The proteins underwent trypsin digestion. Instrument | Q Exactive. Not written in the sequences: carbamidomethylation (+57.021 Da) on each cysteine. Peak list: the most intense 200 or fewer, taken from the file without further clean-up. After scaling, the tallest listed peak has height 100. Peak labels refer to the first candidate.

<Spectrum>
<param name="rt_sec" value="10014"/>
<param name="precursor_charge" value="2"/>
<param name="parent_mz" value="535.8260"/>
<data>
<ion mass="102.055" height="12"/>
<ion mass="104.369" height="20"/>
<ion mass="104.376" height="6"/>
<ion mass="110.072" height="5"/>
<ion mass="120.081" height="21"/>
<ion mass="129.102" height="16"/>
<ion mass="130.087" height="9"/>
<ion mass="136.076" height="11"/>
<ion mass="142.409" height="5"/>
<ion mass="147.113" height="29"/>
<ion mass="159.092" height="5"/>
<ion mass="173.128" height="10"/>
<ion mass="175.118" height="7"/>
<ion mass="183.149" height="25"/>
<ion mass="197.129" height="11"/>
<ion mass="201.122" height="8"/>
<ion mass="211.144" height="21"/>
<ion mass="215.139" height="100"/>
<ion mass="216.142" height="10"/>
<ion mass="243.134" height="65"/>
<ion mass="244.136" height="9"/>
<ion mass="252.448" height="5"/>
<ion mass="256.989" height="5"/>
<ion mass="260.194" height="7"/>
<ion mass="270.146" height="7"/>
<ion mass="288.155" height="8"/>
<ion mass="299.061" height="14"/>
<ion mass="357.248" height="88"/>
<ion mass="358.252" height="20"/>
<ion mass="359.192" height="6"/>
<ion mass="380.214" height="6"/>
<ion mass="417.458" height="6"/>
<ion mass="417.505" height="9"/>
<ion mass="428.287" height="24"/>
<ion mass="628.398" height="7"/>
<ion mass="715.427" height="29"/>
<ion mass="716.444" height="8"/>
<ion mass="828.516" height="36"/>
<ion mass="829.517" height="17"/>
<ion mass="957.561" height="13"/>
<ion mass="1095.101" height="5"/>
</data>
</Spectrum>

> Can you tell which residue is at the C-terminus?
K, lysine.

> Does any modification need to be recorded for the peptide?
No modification to report.

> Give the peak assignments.
immonium E 102.055 | y1-H2O 129.102 | y1-NH3 130.087 | y1 147.113 | int(LS-CO) 173.128 | int(PL-CO) 183.149 | int(LS) 201.122 | int(PL) 211.144 | a2 215.139 | a2 iso1 216.142 | b2 243.134 | b2 iso1 244.136 | y2 260.194 | int(LSS-H2O) 270.146 | int(LSS) 288.155 | y3 357.248 | y3 iso1 358.252 | int(SSLA) 359.192 | y4 428.287 | y6 628.398 | y7 715.427 | y8 828.516 | y8 iso1 829.517 | y9 957.561

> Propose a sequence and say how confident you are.
IELSSLAPLK - very strong, 99%